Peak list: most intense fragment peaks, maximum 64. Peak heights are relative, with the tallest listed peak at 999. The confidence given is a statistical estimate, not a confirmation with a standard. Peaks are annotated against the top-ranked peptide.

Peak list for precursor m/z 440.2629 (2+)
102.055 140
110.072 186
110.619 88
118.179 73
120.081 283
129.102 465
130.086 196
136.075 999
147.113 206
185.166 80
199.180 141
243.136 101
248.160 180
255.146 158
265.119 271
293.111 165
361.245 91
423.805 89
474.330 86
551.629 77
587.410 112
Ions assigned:
immonium E 102.055
y1-H2O 129.102
y1-NH3 130.086
immonium Y 136.075
y1 147.113
int EI 243.136
y2 248.160
a2 265.119
b2 293.111
y3 361.245
y4 474.330
y5 587.410
Proposed peptide: YEILLTK
Reliability: uncertain
Runners-up: YELLITK, uncertain
The sequence fits with Ile and with Leu.

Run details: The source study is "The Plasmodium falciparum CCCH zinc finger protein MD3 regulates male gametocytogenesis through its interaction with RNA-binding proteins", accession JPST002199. The study asks how the CCCH zinc finger protein MD3 controls male gametocyte development in Plasmodium falciparum. Proximity labelling (BioID) of MD3 in gametocytes, followed by mass spectrometry of the biotinylated proteins, was used to map its interaction network. Recorded for this sample: organism: Plasmodium falciparum. Digestion of the proteins employed trypsin. Fragmentation type: HCD.